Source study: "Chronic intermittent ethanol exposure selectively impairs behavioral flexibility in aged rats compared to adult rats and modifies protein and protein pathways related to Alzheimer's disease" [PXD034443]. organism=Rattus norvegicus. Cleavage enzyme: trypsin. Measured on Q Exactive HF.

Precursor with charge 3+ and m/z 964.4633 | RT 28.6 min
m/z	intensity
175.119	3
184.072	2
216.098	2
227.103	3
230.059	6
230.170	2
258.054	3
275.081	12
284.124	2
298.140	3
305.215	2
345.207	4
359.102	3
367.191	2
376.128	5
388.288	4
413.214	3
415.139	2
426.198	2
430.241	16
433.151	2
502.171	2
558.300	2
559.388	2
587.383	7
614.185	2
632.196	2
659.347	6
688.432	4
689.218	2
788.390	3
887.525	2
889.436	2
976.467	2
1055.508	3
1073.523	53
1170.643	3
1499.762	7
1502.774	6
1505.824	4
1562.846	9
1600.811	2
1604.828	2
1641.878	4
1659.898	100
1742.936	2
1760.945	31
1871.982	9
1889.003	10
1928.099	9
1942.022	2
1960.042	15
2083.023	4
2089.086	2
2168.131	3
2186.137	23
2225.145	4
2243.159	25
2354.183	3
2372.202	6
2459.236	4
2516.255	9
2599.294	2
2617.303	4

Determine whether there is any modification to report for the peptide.
Yes, the peptide bears carbamidomethylation on C1 and a TMTpro tag on K15.

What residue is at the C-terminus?
R, that is, arginine.

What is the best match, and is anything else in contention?
C[+57.0215]NTGSEGPEAQTPGK[+304.2071]PSTETQPGTR [0.99]

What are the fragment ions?
| m/z | ion |
|---|---|
| 175.12 | y1+ |
| 216.10 | internal NT |
| 227.10 | internal PE |
| 258.05 | b2-NH3+ |
| 275.08 | b2+ |
| 284.12 | internal EGP |
| 298.14 | internal PEA |
| 305.22 | whole tag |
| 359.10 | b3-NH3+ |
| 376.13 | b3+ |
| 413.21 | y4-NH3+ |
| 415.14 | b4-H2O+ |
| 426.20 | internal PEAQ |
| 430.24 | y4+ |
| 433.15 | b4+ |
| 502.17 | b5-H2O+ |
| 558.30 | y5+ |
| 587.38 | internal PGK[+304.2071] |
| 632.20 | b6-NH3+ |
| 659.35 | y6+ |
| 688.43 | internal TPGK[+304.2071] |
| 689.22 | b7-NH3+ |
| 788.39 | y7+ |
| 889.44 | y8+ |
| 976.47 | y9+ |
| 1055.51 | y10-H2O+ |
| 1073.52 | y10+ |
| 1505.82 | y11+ |
| 1562.85 | y12+ |
| 1641.88 | y13-H2O+ |
| 1659.90 | y13+ |
| 1742.94 | y14-H2O+ |
| 1760.95 | y14+ |
| 1871.98 | y15-NH3+ |
| 1889.00 | y15+ |
| 1942.02 | y16-H2O+ |
| 1960.04 | y16+ |
| 2089.09 | y17+ |
| 2168.13 | y18-H2O+ |
| 2186.14 | y18+ |
| 2225.15 | y19-H2O+ |
| 2243.16 | y19+ |
| 2354.18 | y20-H2O+ |
| 2372.20 | y20+ |
| 2459.24 | y21+ |
| 2516.26 | y22+ |
| 2599.29 | y23-H2O+ |
| 2617.30 | y23+ |